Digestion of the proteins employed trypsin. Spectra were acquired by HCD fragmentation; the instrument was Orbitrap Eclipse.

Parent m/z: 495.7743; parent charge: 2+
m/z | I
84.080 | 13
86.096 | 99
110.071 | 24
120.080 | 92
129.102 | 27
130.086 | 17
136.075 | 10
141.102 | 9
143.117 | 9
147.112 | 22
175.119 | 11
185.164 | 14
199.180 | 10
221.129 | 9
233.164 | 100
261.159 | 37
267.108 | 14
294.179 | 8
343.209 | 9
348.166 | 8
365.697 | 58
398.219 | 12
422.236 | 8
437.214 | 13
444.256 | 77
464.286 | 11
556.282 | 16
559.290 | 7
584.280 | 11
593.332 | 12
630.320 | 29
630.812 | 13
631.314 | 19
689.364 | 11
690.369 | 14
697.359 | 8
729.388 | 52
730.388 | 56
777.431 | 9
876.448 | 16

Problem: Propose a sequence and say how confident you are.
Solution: FIHEVAFK - almost certain

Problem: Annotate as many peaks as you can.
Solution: 147.112 y(1), 294.179 y(2), 464.286 y(4), 593.332 y(5), 730.388 y(6), 365.697 y(6)++, 422.236 y(7)++, 261.159 b(2), 398.219 b(3), 129.102 y(1)-H2O, 130.086 y(1)-NH3, 233.164 a(2), 267.108 int HE, 437.214 int HEVA, 84.080 imm K-NH3, 86.096 imm L/I, 110.071 imm H, 120.080 imm F

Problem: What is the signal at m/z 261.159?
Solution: The identity of the m/z 261.159 peak is b(2): the first 2 residues (FI), charge 1+.

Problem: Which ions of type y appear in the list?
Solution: y1, y2, y4, y5, y6 and y7.

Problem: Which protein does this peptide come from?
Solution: (thale cress) hypothetical protein (AT9943_LOCUS18922, A0A7G2FBZ1), residues 315 to 322 (not unique: other genes encoding it, 2).

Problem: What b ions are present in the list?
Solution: b2 and b3.